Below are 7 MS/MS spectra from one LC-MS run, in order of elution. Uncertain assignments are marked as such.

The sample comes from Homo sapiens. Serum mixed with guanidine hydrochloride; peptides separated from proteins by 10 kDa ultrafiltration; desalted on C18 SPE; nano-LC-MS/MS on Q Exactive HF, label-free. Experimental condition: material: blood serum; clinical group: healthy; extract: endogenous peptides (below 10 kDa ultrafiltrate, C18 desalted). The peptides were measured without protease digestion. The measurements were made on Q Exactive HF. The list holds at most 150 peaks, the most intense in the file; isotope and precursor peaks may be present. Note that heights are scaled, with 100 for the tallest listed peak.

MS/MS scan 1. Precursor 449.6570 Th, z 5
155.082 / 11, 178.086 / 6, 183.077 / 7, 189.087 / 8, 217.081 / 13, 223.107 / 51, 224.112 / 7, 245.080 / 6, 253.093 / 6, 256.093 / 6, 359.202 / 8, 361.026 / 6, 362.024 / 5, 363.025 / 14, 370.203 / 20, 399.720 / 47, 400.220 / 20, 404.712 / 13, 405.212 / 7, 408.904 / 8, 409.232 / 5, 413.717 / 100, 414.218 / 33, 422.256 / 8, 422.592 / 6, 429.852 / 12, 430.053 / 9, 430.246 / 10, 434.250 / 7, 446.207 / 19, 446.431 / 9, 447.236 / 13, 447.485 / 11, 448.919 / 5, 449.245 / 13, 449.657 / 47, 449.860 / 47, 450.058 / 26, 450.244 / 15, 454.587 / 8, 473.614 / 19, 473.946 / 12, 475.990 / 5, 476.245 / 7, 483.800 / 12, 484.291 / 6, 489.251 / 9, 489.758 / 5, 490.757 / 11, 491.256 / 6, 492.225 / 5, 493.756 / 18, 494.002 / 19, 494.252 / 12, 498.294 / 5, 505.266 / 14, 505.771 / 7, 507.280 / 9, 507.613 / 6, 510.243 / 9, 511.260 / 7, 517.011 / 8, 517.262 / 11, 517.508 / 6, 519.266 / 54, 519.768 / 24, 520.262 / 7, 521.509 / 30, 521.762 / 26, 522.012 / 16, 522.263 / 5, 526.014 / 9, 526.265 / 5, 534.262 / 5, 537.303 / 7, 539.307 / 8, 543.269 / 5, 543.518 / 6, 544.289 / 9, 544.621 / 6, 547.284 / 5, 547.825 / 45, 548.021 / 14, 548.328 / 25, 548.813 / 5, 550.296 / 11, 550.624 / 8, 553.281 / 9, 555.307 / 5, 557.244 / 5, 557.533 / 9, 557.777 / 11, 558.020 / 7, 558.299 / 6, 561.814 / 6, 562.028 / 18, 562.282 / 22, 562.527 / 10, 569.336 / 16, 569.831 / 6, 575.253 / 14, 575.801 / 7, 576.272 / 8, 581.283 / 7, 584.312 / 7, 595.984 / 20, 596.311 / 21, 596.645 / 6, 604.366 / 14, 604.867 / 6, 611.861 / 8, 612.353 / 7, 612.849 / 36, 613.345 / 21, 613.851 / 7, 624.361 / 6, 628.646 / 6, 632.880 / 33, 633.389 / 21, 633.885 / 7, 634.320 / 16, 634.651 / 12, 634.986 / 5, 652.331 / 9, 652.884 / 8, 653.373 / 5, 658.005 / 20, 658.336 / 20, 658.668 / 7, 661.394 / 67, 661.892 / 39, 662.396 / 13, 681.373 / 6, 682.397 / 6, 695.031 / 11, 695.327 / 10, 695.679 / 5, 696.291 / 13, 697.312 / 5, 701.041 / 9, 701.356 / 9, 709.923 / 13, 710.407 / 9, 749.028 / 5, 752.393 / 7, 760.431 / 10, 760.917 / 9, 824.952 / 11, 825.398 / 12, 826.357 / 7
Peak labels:
y6 682.397
y8^2+ 483.800
y9^2+ 547.825
y10^2+ 604.366
y11^2+ 632.880
y11^3+ 422.256
y12^2+ 661.394
y13^2+ 709.923
y13^3+ 473.614
b8^2+ 370.203
b9^2+ 413.717
b11^2+ 490.757
b12^2+ 519.266
b13^2+ 575.801
y9-NH3^2+ 539.307
y11-NH3^2+ 624.361
y12-NH3^2+ 652.884
b9-H2O^2+ 404.712
precursor^5+ 449.657
precursor^4+ 561.814
b9-H2O^2+ iso1 405.212
b9^2+ iso1 414.218
y11^3+ iso1 422.592
precursor^5+ iso1 449.860
precursor^5+ iso2 450.058
y13^3+ iso1 473.946
b11^2+ iso1 491.256
b12^2+ iso1 519.768
y9^2+ iso1 548.328
y10^2+ iso1 604.867
y12^2+ iso1 661.892
y12^2+ iso2 662.396
Proposed peptide: SRARGPGGSPGGLQKRHARVTV
Match confidence: 90%
Calculated monoisotopic mass: 2243.2472 Da
Mass error: +0.6 ppm
Bonds covered: 8 of 21
Organism: Homo sapiens

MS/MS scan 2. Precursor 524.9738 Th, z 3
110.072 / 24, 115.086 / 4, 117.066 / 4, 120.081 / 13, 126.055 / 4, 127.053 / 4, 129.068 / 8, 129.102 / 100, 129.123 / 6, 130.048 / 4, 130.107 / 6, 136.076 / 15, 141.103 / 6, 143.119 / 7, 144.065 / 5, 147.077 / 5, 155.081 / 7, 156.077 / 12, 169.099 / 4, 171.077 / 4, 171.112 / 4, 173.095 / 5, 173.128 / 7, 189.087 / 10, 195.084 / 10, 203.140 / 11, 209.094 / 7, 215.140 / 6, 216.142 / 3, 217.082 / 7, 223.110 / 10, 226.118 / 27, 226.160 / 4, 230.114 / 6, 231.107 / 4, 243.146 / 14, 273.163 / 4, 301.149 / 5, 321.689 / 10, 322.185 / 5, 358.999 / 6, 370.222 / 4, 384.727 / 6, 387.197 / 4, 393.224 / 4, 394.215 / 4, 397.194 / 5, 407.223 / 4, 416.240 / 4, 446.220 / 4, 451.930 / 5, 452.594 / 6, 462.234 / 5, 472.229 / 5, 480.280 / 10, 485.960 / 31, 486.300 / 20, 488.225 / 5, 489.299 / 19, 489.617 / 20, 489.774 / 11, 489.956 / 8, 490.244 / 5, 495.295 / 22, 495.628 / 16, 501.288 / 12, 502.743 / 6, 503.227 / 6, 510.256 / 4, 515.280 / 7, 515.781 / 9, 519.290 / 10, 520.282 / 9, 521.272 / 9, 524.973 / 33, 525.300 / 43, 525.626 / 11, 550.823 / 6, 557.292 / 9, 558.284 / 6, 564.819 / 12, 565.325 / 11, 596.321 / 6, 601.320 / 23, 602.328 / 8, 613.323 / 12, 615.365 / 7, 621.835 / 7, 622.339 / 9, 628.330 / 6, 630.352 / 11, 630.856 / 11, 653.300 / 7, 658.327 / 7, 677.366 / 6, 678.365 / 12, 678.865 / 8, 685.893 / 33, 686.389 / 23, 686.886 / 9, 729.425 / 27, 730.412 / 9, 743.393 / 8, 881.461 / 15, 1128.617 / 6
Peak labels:
y2 203.140
b3 387.197
b5 601.320
b6 729.425
b9^2+ 515.280
b10 1128.617
b10^2+ 564.819
b11^2+ 621.835
b12^2+ 685.893
b7-NH3^2+ 407.223
b11-NH3^2+ 613.323
b12-NH3^2+ 677.366
precursor-NH3^3+ 519.290
precursor^3+ 524.973
b9^2+ iso1 515.781
b10^2+ iso1 565.325
b5 iso1 602.328
b11^2+ iso1 622.339
b12^2+ iso1 686.389
b12^2+ iso2 686.886
Proposed peptide: TERTLKTQAVNKLA
Match confidence: 99%
Calculated monoisotopic mass: 1571.8995 Da
Mass error: +0.0 ppm
Bonds covered: 7 of 13

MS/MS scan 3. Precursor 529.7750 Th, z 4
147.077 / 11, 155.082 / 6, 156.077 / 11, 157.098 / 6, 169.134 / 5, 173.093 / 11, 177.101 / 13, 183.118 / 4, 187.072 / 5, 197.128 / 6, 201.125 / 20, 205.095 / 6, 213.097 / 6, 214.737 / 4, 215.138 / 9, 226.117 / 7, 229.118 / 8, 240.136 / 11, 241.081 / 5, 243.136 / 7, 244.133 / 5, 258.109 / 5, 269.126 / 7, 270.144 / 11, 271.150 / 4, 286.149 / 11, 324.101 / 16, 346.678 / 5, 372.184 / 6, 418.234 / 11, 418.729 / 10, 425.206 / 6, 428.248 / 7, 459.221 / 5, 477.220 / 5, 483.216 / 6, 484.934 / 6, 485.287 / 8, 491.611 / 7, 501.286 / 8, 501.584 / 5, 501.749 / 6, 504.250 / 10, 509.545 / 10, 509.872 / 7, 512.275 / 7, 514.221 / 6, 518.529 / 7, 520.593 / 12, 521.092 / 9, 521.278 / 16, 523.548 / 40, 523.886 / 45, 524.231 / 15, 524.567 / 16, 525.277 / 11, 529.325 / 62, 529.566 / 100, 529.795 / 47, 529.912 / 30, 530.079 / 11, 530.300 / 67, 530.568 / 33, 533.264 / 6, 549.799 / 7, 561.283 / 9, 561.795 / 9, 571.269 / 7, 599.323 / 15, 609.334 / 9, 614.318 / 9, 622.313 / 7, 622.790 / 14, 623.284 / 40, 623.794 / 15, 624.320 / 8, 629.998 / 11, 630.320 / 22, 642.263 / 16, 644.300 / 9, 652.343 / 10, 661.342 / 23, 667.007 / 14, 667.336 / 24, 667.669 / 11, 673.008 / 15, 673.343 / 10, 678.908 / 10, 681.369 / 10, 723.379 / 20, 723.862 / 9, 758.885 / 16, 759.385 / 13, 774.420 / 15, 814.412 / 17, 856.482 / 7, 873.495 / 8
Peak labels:
y1 147.077
y4 533.264
y5 661.342
y6 774.420
y7 873.495
y12^2+ 723.379
y13^2+ 758.885
y16^3+ 629.998
y17^3+ 673.008
b2 229.118
b16^3+ 614.318
y2-H2O 258.109
y7-NH3 856.482
y7-H2O^2+ 428.248
y14-NH3^2+ 814.412
a2 201.125
precursor-H2O^4+ 525.277
y17^3+ iso1 673.343
y13^2+ iso1 759.385
Proposed peptide: VEDKQAGEEEKVLKEKEQ
Match confidence: 99%
Calculated monoisotopic mass: 2115.0695 Da
Mass error: +0.6 ppm
Bonds covered: 10 of 17
Organism: Homo sapiens

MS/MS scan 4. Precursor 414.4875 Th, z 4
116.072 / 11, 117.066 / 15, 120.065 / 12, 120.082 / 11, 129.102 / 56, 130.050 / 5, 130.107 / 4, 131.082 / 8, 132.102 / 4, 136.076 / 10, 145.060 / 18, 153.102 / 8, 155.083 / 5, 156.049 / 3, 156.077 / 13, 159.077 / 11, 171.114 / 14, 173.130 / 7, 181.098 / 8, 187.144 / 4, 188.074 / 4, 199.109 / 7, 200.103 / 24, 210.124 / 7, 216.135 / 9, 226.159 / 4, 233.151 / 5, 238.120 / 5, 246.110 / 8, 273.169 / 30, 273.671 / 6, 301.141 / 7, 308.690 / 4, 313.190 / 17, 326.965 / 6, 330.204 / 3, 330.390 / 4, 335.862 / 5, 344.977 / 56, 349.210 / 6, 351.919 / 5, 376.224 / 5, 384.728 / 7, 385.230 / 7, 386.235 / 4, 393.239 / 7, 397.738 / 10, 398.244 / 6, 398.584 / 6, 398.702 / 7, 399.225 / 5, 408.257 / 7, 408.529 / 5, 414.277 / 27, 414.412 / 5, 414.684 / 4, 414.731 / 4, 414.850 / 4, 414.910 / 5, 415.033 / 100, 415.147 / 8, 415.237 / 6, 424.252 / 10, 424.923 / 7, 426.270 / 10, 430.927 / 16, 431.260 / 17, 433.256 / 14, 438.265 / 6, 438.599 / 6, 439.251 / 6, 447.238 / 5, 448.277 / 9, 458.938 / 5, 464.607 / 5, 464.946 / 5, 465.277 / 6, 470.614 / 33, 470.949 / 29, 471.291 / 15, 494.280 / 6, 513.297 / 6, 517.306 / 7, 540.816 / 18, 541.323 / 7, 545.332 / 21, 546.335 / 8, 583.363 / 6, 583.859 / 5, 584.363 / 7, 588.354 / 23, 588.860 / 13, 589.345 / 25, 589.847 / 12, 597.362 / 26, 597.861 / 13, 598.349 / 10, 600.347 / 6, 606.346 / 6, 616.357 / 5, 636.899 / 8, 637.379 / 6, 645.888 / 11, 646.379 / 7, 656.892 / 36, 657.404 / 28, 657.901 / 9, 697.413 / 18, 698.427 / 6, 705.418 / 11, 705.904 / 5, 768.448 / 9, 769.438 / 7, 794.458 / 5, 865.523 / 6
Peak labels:
y1 120.065
y2 233.151
y4 448.277
y5 545.332
y5^2+ 273.169
y6 616.357
y6^2+ 308.690
y9^3+ 330.204
y12^2+ 656.892
y12^3+ 438.265
y13^2+ 705.418
y13^3+ 470.614
b2 145.060
b3 246.110
b15^2+ 768.448
y6-H2O 598.349
b8-H2O^2+ 398.702
b9-H2O^2+ 447.238
a2 117.066
int(PSK) 313.190
int(PSKL) 426.270
int(PARFPK) 697.413
immonium F 120.082
y5^2+ iso1 273.671
y12^3+ iso1 438.599
y13^3+ iso1 470.949
y5 iso1 546.335
Proposed peptide: SGTPPARFPKAPSKLT
Match confidence: 99%
Calculated monoisotopic mass: 1653.9202 Da
Mass error: +0.4 ppm
Bonds covered: 9 of 15
Organism: Homo sapiens

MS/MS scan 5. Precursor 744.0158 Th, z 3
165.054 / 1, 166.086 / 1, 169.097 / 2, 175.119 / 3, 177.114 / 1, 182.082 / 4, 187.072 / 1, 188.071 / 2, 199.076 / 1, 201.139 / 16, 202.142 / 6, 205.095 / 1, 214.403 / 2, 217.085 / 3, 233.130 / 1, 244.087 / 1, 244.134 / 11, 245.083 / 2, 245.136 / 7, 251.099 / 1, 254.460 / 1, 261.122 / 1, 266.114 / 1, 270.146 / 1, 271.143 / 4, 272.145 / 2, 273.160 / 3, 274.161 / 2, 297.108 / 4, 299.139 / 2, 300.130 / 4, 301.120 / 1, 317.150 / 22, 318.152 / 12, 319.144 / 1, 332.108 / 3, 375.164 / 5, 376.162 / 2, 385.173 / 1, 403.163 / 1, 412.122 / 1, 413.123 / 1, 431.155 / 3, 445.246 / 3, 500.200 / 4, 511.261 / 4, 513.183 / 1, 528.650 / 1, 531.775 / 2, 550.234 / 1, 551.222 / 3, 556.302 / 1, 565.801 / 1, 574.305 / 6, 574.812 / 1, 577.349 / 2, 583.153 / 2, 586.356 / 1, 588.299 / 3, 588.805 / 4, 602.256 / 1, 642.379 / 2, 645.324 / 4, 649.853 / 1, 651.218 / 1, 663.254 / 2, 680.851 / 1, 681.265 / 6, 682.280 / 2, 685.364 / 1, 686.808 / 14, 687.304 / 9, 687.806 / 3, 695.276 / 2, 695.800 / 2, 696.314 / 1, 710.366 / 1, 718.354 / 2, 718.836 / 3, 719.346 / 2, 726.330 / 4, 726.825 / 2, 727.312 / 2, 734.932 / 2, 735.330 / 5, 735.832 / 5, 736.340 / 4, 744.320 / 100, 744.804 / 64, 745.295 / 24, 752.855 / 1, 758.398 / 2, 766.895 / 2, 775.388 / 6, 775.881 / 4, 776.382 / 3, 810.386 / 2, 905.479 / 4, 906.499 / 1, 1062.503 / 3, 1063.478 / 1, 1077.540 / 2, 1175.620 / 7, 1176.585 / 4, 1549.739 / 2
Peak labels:
y1 182.082
y2 297.108
y4 513.183
y6 681.265
b9 1062.503
b9^2+ 531.775
b10 1175.620
b10^2+ 588.299
b12^2+ 718.354
b13 1549.739
b13^2+ 775.388
y6-H2O 663.254
b10^2+ iso1 588.805
Proposed peptide: ARVKEEGYELPYNPATDDY
Match confidence: 90%
Calculated monoisotopic mass: 2229.0226 Da
Mass error: +1.3 ppm
Bonds covered: 7 of 18
Organism: Homo sapiens

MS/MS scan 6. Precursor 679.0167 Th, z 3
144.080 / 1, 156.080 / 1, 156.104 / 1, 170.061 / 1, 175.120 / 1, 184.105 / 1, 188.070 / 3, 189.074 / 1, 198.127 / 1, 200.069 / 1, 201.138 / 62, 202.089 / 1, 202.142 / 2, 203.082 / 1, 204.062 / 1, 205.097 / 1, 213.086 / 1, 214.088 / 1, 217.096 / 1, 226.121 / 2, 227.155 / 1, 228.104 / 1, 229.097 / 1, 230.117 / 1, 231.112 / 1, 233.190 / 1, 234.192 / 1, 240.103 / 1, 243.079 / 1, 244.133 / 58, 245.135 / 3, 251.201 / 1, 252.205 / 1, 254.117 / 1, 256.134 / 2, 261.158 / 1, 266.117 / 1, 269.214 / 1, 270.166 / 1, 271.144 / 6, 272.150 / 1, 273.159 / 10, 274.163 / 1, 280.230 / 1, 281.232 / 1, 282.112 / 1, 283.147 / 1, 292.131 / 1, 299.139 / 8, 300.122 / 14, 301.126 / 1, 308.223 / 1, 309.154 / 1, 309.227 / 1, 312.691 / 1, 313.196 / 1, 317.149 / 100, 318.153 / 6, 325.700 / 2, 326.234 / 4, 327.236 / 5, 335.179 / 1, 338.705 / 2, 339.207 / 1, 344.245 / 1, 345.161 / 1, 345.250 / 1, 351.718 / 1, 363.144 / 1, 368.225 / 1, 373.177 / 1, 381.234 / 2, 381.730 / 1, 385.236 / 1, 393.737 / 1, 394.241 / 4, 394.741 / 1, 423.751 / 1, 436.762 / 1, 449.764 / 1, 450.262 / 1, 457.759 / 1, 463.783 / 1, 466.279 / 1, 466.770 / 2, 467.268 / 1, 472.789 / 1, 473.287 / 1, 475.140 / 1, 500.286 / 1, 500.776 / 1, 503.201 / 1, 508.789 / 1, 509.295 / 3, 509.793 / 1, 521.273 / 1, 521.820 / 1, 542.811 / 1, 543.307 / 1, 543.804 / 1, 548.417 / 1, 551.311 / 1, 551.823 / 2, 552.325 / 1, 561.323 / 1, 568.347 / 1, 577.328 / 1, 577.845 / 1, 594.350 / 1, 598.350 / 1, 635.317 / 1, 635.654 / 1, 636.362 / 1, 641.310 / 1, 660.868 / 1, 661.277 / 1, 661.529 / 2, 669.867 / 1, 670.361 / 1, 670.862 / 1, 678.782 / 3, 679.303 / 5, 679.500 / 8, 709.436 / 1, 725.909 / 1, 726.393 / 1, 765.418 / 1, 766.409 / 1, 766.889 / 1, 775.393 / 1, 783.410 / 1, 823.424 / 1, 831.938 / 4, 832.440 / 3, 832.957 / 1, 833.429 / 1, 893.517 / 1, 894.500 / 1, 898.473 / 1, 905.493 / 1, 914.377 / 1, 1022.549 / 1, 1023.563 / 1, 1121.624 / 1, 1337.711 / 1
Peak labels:
y6 765.418
y7 893.517
y8 1022.549
y9 1121.624
y9^2+ 561.323
y11 1337.711
y12^2+ 725.909
y13^2+ 783.410
y14^2+ 831.938
b3 373.177
y14-NH3^2+ 823.424
y14^2+ iso1 832.440
Proposed peptide: (+42.01)-SDKPDLSEVEKFDRSKL
Match confidence: 60%

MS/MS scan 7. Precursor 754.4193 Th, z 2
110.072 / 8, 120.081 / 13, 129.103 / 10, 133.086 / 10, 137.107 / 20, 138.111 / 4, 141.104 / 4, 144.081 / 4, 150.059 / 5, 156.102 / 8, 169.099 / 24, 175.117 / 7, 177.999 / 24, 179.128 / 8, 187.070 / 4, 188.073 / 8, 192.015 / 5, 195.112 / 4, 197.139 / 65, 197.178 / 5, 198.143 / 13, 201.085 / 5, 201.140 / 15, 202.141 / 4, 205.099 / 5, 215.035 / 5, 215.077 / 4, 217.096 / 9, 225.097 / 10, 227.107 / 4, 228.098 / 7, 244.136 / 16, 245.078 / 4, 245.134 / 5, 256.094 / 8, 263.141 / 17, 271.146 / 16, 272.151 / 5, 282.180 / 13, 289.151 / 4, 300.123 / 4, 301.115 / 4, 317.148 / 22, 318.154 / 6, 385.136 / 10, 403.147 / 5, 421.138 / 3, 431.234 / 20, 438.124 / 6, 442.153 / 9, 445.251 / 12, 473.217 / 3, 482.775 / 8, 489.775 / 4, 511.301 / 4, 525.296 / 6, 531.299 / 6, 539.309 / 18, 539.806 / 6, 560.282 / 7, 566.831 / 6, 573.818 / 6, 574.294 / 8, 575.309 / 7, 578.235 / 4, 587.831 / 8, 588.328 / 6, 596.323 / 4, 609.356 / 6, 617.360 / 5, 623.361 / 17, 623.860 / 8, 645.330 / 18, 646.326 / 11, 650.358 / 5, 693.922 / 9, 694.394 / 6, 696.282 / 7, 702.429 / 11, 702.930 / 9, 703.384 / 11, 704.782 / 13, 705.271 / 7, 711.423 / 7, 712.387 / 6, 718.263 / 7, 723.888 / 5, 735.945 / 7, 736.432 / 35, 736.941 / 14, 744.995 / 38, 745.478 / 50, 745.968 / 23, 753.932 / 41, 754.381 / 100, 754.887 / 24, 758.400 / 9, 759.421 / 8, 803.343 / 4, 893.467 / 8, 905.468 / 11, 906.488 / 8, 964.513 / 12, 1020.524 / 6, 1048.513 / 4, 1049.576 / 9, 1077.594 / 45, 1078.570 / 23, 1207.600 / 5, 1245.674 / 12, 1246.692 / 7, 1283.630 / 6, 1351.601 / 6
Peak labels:
y1 150.059
y2 263.141
y4 431.234
b6 650.358
b9 893.467
b10 964.513
b11 1077.594
b11^2+ 539.309
b12^2+ 587.831
b13 1245.674
b13^2+ 623.361
a2 129.103
immonium H 110.072
b11^2+ iso1 539.806
b12^2+ iso1 588.328
b13^2+ iso1 623.860
Proposed peptide: VGKVEHGSVALPAIM
Match confidence: 99%
Calculated monoisotopic mass: 1506.8228 Da
Mass error: +0.8 ppm
Bonds covered: 7 of 14
Organism: Homo sapiens